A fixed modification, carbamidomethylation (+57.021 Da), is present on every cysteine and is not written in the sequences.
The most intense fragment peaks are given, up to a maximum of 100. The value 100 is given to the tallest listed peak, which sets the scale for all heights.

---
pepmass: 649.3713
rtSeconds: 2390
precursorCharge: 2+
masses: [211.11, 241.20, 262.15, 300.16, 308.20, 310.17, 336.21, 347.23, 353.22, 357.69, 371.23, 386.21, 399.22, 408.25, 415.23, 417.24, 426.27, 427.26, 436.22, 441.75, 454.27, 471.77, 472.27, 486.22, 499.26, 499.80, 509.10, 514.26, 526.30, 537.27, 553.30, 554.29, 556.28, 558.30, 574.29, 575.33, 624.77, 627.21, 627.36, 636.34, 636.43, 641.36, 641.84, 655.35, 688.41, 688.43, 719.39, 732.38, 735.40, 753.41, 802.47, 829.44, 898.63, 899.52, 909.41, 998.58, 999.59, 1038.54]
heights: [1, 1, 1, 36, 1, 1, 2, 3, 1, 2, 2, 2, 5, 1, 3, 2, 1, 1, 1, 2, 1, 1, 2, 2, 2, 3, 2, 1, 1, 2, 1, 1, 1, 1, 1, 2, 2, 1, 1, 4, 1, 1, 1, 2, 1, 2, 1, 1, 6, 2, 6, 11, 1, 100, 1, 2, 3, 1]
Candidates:
* ADLVPNLVETVK, 0.99
Mods: none | Monoisotopic mass: 1296.7289 Da | Precursor error: -0.7 ppm | Cleavages seen: 6 of 11 | Source protein: LemA hypothetical (lemA, Q57B67) | Protein's organism: Brucella abortus
Peaks accounted for:
300.16,b_3
347.23,y_3
371.23,a_4
399.22,b_4
441.75,y_8-NH3++
499.80,y_9++
553.30,int(PNLVE)
575.33,y_5
688.43,y_6
802.47,y_7
899.52,y_8
998.58,y_9

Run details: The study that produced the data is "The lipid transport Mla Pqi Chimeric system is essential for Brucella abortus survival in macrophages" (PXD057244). Source species: Brucella abortus. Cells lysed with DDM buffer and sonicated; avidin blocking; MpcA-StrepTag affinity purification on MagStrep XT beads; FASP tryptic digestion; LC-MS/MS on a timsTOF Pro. Sample details: material: cell lysate; extract: Strep-tag affinity pull-down of MpcA (MagStrep XT beads). Proteolytic enzyme: trypsin. Instrument used: timsTOF Pro.